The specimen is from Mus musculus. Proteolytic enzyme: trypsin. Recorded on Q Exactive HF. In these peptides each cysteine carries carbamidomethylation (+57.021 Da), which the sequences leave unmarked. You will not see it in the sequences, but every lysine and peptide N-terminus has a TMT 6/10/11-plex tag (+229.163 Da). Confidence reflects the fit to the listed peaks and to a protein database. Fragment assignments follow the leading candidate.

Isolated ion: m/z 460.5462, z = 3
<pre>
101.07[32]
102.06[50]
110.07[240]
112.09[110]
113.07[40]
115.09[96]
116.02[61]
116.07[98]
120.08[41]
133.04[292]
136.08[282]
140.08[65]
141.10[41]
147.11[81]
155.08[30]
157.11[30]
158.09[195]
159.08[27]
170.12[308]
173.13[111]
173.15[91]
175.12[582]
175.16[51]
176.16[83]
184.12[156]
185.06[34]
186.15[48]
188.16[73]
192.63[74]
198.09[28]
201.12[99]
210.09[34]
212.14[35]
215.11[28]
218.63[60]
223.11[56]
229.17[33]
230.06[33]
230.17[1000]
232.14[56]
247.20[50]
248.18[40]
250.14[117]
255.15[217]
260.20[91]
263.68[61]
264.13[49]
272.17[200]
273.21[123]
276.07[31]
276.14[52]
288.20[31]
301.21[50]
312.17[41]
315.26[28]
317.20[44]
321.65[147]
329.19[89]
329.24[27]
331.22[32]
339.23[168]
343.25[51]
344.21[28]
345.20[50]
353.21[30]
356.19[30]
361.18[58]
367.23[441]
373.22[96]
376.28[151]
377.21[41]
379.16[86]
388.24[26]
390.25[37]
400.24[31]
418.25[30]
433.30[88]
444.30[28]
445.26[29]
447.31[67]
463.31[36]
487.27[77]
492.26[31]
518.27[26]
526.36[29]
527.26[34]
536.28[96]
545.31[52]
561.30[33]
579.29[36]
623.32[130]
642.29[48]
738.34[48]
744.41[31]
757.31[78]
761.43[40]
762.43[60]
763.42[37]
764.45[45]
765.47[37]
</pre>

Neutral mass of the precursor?
1378.617 Da, which is the difference m/z − 1.00728 multiplied by 3.

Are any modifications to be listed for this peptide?
The answer is no.

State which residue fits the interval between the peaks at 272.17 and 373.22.
The interval measures 101.05 and matches threonine (T), residue mass 101.05.

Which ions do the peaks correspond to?
230.17 is whole tag, 175.12 is y1, 367.23 is b1, 133.04 is Imm-C(cam), 136.08 is Imm-Y, 110.07 is Imm-H, 255.15 is y2-NH3, 272.17 is y2, 158.09 is y1-NH3, 339.23 is a1, 184.12 is b1++, 321.65 is b3++, 623.32 is y5, 112.09 is Imm-R-NH3, 536.28 is y4, 373.22 is y3, 379.16 is b4++, 757.31 is b4, 264.13 is b2++, 642.29 is b3, 738.34 is y6, 527.26 is b2, 356.19 is y3-NH3, 157.11 is y1-H2O, 518.27 is y4-H2O

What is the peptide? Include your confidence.
  HCDDSYTPR | 0.99

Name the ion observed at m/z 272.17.
The ion y2 gives the peak at m/z 272.17; it corresponds to the last 2 residues (PR), charge 1+.

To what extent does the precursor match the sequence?
Calculated m/z: 460.5452; error: +2.1 ppm.

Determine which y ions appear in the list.
y1, y2, y3, y4, y5 and y6.